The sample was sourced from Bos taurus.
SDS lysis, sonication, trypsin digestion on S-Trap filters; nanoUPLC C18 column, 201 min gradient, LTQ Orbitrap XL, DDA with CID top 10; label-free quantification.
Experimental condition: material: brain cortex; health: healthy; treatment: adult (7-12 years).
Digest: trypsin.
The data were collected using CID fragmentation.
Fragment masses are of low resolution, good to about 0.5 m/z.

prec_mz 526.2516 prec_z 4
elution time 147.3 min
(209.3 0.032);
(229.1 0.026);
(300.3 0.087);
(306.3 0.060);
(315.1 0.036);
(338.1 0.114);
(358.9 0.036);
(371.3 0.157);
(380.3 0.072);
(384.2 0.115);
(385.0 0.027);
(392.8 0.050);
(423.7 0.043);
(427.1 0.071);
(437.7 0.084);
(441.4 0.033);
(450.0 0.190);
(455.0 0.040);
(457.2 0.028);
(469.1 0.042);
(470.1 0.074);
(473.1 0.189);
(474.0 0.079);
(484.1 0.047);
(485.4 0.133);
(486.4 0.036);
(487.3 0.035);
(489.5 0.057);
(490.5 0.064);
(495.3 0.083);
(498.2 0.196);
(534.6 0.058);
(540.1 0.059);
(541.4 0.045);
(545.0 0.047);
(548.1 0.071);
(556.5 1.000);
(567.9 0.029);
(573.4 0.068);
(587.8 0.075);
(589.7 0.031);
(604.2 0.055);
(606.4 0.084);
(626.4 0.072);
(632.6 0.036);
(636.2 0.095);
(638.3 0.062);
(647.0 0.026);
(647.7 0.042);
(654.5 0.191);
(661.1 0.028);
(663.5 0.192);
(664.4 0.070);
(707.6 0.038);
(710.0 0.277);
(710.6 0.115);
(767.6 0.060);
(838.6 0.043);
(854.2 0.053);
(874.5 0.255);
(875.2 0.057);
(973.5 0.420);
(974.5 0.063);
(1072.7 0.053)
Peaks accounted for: 371.3 y9+++, 384.2 y6++, 427.1 y3, 450.0 y7++, 485.4 y12+++, 498.2 y8-NH3++ or y8-H2O++, 541.4 y4, 556.5 y9++, 636.2 y5-H2O, 654.5 y5, 663.5 y11++, 767.6 y6, 838.6 b14++, 874.5 b7-H2O, 973.5 b8-H2O, 974.5 b8-H2O isotope
Top hit: EPDC[+57.0215]FKDVVNMLLNHDR
Match probability: 99%
Elemental formula: C89H140N26O29S2
Theoretical neutral mass: 2100.9721 Da
Mass error: +2.5 ppm
Bond coverage: 8 of 16
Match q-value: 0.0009
Protein: Glycogen phosphorylase, brain form (PYGB, Q3B7M9)
Organism: Bos taurus
Neutral mass: 2100.977 Da